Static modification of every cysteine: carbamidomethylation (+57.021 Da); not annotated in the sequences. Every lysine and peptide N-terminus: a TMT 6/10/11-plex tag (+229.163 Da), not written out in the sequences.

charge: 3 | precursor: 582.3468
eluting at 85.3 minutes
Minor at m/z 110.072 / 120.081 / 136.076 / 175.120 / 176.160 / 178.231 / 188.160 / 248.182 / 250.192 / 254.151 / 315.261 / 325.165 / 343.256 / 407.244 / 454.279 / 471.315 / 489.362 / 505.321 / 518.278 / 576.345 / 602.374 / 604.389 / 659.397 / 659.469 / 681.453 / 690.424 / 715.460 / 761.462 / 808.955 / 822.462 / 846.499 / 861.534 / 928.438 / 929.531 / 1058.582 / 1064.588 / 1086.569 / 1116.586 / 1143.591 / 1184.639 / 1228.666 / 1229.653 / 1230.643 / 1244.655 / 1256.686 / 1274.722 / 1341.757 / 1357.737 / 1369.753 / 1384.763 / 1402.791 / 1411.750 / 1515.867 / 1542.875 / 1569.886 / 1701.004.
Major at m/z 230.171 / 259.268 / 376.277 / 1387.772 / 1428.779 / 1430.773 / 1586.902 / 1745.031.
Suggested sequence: LQSTYIEGLLK with a sodium ion in place of a proton (+21.982 Da) (unlocalised)
Posterior probability: 0.90
Runners-up: nothing close
Identified fragments: 136.076 [Y immonium], 230.171 [tag ion], 315.261 [a1], 343.256 [b1], 376.277 [y1], 471.315 [b2], 489.362 [y2], 576.345 [precursor-H2O+++], 659.397 [b4], 659.469 [y4], 822.462 [b5], 1086.569 [b7], 1143.591 [b8], 1256.686 [b9], 1274.722 [y9], 1341.757 [a10], 1369.753 [b10], 1384.763 [y10-H2O], 1402.791 [y10], 1745.031 [precursor]

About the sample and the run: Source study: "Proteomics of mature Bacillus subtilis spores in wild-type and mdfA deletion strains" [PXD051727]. Organism: Bacillus subtilis PY79. Conditions of this sample: strain: PY79; material: mature spores; extract: high pH reversed-phase peptide fraction; fraction: 6. Cleaved with trypsin. What were the spectra measured on? Orbitrap Fusion.